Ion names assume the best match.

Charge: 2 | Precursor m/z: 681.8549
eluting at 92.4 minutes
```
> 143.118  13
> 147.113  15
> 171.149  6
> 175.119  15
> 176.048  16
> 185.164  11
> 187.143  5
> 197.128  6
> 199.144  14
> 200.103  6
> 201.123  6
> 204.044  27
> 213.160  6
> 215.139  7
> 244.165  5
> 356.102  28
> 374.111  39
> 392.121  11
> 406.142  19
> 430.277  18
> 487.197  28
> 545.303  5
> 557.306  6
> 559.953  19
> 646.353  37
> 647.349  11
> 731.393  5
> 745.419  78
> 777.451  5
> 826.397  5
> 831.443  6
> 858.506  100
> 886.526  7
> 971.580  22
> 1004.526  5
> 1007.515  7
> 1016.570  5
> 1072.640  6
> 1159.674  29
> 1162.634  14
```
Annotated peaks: y1 175.119; y4 430.277; y5 545.303; y6 646.353; y7 745.419; y8 858.506; y9 971.580; y10 1072.640; y11 1159.674; b1 204.044; b3 392.121; b3-H2O 374.111; b4-H2O 487.197; a1 176.048; internal-IV-CO 185.164; internal-TL-CO 187.143; internal-TL-H2O 197.128; internal-VT 201.123; internal-IV 213.160; internal-TL 215.139
What it could be: {"[Carbamyl]-C[Carbamidomethyl]STLIVTDLAAR": "99%"}
Monoisotopic mass: 1361.6973 Da
Matched intensity: 70%
Backbone bonds with an ion: 9 of 11
Source protein: ATP-dependent RNA helicase DDX54 (DDX54, Q8TDD1)
Taxon: Homo sapiens
Precursor neutral mass: 1361.695 Da
Stretches of unproven order: L9-A11

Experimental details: Sample: Homo sapiens. Sample conditions: strain: NB4; material: cells; medium: RPMI-1640; method: label-free nanoLC-MS/MS, Q Exactive, Top10 HCD. The digest was prepared with trypsin. Fragmentation technique: HCD.